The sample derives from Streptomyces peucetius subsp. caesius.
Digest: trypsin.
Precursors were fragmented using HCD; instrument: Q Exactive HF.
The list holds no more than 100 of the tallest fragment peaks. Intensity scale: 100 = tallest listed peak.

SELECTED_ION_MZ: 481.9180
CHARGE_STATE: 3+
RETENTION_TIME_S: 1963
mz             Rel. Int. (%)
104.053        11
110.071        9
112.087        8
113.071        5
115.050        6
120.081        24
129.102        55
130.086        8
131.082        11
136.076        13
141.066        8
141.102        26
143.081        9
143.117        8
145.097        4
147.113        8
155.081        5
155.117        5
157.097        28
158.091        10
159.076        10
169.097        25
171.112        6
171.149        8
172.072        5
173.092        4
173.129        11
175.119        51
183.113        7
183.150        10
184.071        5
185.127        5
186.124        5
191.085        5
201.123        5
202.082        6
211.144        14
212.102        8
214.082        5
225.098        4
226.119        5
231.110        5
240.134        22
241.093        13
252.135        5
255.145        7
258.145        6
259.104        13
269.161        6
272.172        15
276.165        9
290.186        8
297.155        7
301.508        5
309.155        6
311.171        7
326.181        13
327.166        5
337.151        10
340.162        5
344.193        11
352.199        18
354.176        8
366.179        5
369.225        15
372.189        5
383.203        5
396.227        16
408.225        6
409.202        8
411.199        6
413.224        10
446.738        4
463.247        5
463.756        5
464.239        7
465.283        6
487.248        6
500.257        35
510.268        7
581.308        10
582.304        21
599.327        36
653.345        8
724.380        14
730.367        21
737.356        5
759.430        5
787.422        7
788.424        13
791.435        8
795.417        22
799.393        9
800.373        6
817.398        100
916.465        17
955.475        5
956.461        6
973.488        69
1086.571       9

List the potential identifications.
VGGGSLGVSMVSHTR - very strong

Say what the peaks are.
y1 at 175.119, y2 at 276.165, y3 at 413.224, y4 at 500.257, y5 at 599.327, y6 at 730.367, y7 at 817.398, y7++ at 409.202, y8 at 916.465, y9 at 973.488, y9++ at 487.248, y10 at 1086.571, b2 at 157.097, y1-NH3 at 158.091, y5-NH3 at 582.304, y7-H2O at 799.393, y7-NH3 at 800.373, y9-H2O at 955.475, y9-NH3 at 956.461, b5-H2O at 340.162, b7-H2O at 510.268, a2 at 129.102, a3 at 186.124, int. GG at 115.050, int. LG-CO at 143.117, int. LG at 171.112, int. GGG at 172.072, int. SL-CO at 173.129, int. SL-H2O at 183.113, int. GGS-H2O at 184.071, int. SL at 201.123, int. GGS at 202.082, int. SH at 225.098, int. GSL-H2O at 240.134, int. GSL at 258.145, int. GGGS at 259.104, imm M at 104.053, imm H at 110.071, imm R-NH3 at 112.087